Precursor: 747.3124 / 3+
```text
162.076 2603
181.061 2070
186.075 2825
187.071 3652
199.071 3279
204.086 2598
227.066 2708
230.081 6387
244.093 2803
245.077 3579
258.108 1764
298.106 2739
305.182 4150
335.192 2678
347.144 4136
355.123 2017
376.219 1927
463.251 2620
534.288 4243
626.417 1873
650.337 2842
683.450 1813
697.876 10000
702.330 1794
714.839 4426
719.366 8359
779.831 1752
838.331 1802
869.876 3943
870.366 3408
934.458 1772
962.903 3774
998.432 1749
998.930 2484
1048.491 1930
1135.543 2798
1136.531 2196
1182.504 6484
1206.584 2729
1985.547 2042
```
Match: EDAGEYECHASNSQGQASASAK (99%)
Modified residues: none
Molecular formula: C88H134N28O39S
Monoisotopic mass: 2238.9084 Da
Mass error: +3.1 ppm
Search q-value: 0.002
Protein: Insulin-like growth factor-binding protein 7 (IGFBP7, A0A6J2DG20)
Taxon: Zalophus californianus
Order taken from the database: E1-D2, G4-E5, Y6-A10, S11-N12, S13-Q14, G15-Q16, S20-K22
Peak annotations:
719.366 → y8
534.288 → y6
305.182 → y3
869.876 → y17²⁺
962.903 → y19²⁺
187.071 → internal DA
245.077 → b2
244.093 → internal DAG
1135.543 → y12
298.106 → b3-H2O
227.066 → b2-H2O
463.251 → y5
998.930 → y20²⁺+i
355.123 → b4-H2O
376.219 → y4
934.458 → y10
258.108 → internal AGE
779.831 → y16-NH3²⁺
998.432 → y20²⁺

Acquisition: Source species: Zalophus californianus. Sample conditions: material: cerebrospinal fluid; setting: stranded animals in rehabilitation, collected post-mortem. Proteins were digested with trypsin. These spectra were measured on Orbitrap Fusion Lumos.